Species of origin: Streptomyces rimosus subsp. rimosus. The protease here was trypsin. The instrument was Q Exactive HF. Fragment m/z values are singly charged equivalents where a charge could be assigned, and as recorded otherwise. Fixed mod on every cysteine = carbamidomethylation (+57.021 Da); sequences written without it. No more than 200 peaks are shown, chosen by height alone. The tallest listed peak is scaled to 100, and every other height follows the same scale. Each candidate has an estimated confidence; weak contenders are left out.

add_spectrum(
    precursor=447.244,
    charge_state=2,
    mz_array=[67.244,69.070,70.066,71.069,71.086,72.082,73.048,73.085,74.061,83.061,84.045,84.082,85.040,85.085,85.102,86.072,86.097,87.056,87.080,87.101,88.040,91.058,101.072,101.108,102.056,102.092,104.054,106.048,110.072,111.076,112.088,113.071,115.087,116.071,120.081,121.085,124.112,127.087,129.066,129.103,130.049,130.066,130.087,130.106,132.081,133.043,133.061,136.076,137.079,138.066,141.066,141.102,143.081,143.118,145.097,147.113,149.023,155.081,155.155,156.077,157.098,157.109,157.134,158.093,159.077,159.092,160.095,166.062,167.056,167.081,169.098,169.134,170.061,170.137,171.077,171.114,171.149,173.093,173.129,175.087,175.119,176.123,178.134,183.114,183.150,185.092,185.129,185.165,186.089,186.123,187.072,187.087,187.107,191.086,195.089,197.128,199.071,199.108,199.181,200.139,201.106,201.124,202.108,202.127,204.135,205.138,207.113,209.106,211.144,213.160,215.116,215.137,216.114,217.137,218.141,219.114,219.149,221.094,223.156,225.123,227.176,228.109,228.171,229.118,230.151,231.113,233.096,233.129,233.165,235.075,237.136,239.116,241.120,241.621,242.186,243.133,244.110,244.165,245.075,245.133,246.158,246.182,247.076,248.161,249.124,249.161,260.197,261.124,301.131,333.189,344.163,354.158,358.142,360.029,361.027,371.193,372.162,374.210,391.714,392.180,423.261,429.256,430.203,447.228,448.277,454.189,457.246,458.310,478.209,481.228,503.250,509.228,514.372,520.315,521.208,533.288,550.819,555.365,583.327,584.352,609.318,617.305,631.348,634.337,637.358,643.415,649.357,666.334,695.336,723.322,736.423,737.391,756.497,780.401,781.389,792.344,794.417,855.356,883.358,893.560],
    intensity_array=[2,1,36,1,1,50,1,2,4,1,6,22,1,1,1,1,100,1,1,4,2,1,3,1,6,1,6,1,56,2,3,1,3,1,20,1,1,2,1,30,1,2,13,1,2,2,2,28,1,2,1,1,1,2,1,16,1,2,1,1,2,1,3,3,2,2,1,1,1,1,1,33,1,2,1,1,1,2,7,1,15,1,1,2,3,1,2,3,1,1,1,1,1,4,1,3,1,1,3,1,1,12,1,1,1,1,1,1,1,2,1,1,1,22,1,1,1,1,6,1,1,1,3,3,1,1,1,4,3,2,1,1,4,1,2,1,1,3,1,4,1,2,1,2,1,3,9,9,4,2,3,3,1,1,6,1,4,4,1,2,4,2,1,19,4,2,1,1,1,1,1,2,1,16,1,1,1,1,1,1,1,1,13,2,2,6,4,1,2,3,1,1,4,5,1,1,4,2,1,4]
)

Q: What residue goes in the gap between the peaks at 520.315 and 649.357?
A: Difference 129.042, in line with glutamate (E) (residue mass 129.043).

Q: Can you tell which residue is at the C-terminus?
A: K, lysine.

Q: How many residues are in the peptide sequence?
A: Number of residues: 7.

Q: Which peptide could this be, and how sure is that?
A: LMEPYLK - confident

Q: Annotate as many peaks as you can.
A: 86.097 immonium L/I, 70.066 immonium P, 129.103 y1-H2O, 136.076 immonium Y, 217.137 a2, 84.082 immonium K-NH3, 147.113 y1, 520.315 y4, 130.087 y1-NH3, 631.348 y5-H2O, 260.197 y2, 102.056 immonium E, 104.054 immonium M, 84.045 immonium E-H2O, 780.401 y6, 245.133 b2, 374.210 internal PYL, 649.357 y5, 87.101 immonium L/I M+1, 423.261 y3, 242.186 y2-H2O, 218.141 a2 M+1, 137.079 immonium Y M+1, 521.208 internal MEPY, 503.250 internal EPYL, 358.142 internal MEP, 71.069 immonium P M+1, 85.085 immonium K-NH3 M+1, 101.108 immonium K

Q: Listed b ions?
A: b2.

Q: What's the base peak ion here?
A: m/z 86.097: immonium L/I, the immonium ion of leucine or isoleucine.

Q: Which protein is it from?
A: Tyrosine--tRNA ligase (tyrS, A0ABY3Z915), residues 302 to 308.